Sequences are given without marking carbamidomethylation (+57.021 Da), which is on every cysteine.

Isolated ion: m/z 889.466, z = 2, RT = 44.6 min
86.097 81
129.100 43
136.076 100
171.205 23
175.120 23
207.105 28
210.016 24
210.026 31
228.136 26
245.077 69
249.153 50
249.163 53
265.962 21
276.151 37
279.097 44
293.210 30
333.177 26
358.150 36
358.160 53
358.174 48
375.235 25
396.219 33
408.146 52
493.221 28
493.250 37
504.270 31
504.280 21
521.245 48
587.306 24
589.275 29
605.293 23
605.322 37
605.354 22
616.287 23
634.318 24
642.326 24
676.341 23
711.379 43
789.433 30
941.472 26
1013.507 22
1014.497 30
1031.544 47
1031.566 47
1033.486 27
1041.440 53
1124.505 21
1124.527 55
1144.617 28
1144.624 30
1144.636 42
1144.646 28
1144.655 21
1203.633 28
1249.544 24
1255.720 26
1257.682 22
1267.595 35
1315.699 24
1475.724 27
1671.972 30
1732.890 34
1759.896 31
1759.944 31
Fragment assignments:
276.15,y2+
504.27,y4+
605.32,y5+
676.34,y6+
789.43,y7+
1031.54,y9+
1144.62,y10+
1257.68,y11+
634.32,b5+
587.31,y5-H2O+
1013.51,y9-H2O+
1014.50,y9-NH3+
616.29,b5-H2O+
249.16,a2+
358.16,DEL internal
86.10,immonium L/I
136.08,immonium Y
Proposed peptide: IYDELLQNLATEVEK
Estimated probability: 99%
PTMs: none
Elemental formula: C79H128N18O28
Intensity explained: 30%
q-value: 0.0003
Precursor neutral mass: 1776.917 Da

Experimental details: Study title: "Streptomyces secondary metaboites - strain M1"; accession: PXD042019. The sample was taken from Streptomyces globisporus. The proteins underwent trypsin digestion. Analysis was carried out on TripleTOF 5600.